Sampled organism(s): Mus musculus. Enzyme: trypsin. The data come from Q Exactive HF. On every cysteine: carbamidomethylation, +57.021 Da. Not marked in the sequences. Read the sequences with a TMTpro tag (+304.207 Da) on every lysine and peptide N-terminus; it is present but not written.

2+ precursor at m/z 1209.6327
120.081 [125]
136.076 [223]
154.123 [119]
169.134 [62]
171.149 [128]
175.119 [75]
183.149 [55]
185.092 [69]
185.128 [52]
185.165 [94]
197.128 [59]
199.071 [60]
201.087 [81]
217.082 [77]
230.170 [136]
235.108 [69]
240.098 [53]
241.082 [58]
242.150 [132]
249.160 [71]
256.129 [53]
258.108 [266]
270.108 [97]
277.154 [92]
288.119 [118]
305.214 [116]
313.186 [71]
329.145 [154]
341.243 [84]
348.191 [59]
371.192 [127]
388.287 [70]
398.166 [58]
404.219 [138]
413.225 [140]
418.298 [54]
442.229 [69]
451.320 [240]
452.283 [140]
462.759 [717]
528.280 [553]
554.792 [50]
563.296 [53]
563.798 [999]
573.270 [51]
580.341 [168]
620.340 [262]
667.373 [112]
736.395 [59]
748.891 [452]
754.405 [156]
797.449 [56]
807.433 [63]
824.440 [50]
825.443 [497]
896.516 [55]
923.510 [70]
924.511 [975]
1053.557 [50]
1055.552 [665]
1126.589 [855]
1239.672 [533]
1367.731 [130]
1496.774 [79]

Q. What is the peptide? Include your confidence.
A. FQSSAVMALQEASEAYLVGL - near certain, 99%

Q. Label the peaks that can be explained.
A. F immonium at 120.08, Y immonium at 136.08, int AL at 185.13, int SE-H2O at 199.07, int EA at 201.09, int SE at 217.08, int AY at 235.11, int QE-H2O at 240.10, int LQ at 242.15, int YL-CO at 249.16, int QE at 258.11, int EAS-H2O at 270.11, int YL at 277.15, int EAS at 288.12, intact tag at 305.21, int ALQ at 313.19, int QEA at 329.15, int AYL at 348.19, int LQE at 371.19, int ALQE at 442.23, b1 at 452.28, b2 at 580.34, b3 at 667.37, b4-H2O at 736.40, b4 at 754.41, a5 at 797.45, b5-H2O at 807.43, b5 at 825.44, a6 at 896.52, b6 at 924.51, b7 at 1055.55, b8 at 1126.59, b9 at 1239.67, b10 at 1367.73, b11 at 1496.77

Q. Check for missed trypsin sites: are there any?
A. No.

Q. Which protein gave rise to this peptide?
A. Histone H3.2 (H3c2, P84228), residues 85 to 104; the same sequence is also encoded elsewhere (other genes: 2).

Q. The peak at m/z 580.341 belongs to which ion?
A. m/z 580.341 = b2; the first 2 residues (FQ), charge 1+.